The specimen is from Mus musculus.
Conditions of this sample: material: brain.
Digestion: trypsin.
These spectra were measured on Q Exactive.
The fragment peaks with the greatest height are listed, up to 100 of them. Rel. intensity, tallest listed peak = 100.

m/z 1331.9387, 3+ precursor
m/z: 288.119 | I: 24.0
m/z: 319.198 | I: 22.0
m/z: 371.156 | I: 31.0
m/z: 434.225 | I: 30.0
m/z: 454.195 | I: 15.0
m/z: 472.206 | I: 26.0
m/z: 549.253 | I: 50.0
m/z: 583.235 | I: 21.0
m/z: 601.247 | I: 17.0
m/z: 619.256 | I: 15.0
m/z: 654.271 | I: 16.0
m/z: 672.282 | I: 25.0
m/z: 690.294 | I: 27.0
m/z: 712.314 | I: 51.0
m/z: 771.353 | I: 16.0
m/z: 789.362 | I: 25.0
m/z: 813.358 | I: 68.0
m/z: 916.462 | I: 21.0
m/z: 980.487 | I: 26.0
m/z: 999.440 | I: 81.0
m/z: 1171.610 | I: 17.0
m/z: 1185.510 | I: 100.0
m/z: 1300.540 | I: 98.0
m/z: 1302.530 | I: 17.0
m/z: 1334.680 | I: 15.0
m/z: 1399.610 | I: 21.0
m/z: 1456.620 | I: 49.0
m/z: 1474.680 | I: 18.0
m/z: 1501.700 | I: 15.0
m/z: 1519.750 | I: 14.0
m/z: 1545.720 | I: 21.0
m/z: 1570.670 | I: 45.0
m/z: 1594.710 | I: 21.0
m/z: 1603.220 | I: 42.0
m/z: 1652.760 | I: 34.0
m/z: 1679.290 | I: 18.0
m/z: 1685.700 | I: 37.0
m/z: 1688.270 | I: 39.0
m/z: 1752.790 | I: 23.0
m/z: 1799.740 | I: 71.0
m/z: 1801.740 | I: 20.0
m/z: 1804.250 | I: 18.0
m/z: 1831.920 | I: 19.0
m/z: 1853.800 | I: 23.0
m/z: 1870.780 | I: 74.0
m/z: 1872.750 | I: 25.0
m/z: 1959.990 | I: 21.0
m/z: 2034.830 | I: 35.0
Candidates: no confident match